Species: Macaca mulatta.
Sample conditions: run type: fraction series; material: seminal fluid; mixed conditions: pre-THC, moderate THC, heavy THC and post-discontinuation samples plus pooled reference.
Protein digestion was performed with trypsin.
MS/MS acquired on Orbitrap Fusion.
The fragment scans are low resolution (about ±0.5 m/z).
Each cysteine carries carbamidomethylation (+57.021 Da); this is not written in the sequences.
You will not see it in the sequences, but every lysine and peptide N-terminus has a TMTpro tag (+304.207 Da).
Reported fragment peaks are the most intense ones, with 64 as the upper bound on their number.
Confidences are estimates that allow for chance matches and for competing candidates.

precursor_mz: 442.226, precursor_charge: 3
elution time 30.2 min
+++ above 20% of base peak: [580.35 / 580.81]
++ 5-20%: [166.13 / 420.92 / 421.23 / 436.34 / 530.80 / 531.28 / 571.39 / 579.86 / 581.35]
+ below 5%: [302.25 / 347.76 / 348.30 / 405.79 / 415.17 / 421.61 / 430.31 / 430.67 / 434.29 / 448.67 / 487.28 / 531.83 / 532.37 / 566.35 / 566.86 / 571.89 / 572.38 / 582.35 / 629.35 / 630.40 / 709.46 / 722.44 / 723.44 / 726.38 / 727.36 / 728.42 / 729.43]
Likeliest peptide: RHPDYSVM(+15.99)
Certainty: very strong
Next best: none
Modified residues: oxidation on M8
Calculated monoisotopic mass: 1323.6566 Da
Explained intensity: 46%
Bond coverage: 2 of 7
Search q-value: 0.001
Precursor neutral mass: 1323.656 Da
Termini: one end was not made by the enzyme
Assigned peaks:
m/z 166.13: y1
m/z 436.34: precursor-H2O³⁺
m/z 530.80: b6²⁺
m/z 571.39: b7-H2O²⁺
m/z 580.35: b7²⁺